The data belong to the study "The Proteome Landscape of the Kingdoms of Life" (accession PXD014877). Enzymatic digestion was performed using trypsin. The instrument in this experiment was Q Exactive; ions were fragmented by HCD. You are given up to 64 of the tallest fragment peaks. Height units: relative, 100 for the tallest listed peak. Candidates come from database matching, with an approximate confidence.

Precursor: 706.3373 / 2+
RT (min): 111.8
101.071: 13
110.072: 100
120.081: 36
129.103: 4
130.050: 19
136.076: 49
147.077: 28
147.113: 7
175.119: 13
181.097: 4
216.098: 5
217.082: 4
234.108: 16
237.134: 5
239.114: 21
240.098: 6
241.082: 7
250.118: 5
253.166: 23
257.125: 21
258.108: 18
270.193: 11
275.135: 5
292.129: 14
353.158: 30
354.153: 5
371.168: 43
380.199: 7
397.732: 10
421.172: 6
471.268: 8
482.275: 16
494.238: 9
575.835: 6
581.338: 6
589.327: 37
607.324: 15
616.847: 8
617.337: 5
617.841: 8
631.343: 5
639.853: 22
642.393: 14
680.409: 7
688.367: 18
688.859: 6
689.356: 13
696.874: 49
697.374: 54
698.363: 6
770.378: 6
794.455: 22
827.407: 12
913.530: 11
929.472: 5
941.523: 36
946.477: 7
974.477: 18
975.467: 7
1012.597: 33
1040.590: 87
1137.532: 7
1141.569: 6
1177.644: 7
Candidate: ELHNLYGFYQQ - 55%; LEHNLYGFYQQ - 40%
Annotation, taking the likeliest candidate: immonium Q at 101.071; immonium H at 110.072; immonium F at 120.081; y1-NH3 at 130.050; immonium Y at 136.076; y1 at 147.077; y2-H2O at 257.125; y2-NH3 at 258.108; y2 at 275.135; b3 at 380.199; y3-NH3 at 421.172; b4 at 494.238; b5 at 607.324; b6 at 770.378; b7 at 827.407; a8 at 946.477; b8 at 974.477; b9 at 1137.532